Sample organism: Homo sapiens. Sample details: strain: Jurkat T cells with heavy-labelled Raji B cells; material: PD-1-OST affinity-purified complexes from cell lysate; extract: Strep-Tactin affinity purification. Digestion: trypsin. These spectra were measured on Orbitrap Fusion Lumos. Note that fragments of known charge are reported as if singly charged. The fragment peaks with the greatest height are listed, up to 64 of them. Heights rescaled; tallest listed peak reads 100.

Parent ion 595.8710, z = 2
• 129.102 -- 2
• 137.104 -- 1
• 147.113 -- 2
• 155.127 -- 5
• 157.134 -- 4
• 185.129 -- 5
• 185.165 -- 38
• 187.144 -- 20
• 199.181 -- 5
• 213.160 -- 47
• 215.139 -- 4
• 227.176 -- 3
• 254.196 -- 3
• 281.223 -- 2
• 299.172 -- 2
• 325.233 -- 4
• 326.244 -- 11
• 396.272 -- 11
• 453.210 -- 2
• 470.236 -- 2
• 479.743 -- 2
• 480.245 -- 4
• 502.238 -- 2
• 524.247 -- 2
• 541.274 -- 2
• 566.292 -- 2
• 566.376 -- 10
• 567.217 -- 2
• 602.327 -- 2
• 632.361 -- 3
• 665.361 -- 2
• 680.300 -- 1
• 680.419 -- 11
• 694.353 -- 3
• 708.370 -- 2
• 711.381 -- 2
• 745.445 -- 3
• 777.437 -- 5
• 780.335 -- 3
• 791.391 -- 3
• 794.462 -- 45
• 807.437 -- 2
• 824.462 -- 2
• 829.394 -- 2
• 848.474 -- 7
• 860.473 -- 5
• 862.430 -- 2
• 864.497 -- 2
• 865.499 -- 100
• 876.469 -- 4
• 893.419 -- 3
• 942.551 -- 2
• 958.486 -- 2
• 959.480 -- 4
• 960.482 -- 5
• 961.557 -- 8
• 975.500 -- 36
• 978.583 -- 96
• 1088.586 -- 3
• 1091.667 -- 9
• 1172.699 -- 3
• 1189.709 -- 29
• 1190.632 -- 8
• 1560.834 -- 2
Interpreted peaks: 155.127 y1, 157.134 internal IA-CO, 185.129 internal IA, 185.165 a2, 199.181 internal LI-CO, 213.160 b2, 227.176 internal LI, 254.196 y2, 299.172 internal IAN, 325.233 y3, 326.244 b3, 396.272 y4, 566.376 y6, 665.361 b7-NH3, 680.419 y7, 777.437 y8-NH3, 794.462 y8, 848.474 y9-NH3, 865.499 y9, 961.557 y10-NH3, 978.583 y10, 1091.667 y11
Candidate: VLIANNGIAAVK(+8) (confidence 99%)
Mods: a heavy SILAC label on K12 | Calculated mass: 1189.7274 Da | Precursor mass error: +0.0 ppm | Share of listed intensity explained: 70% | Observed mass: 1189.727 Da | Stretches of unproven order: G7-I8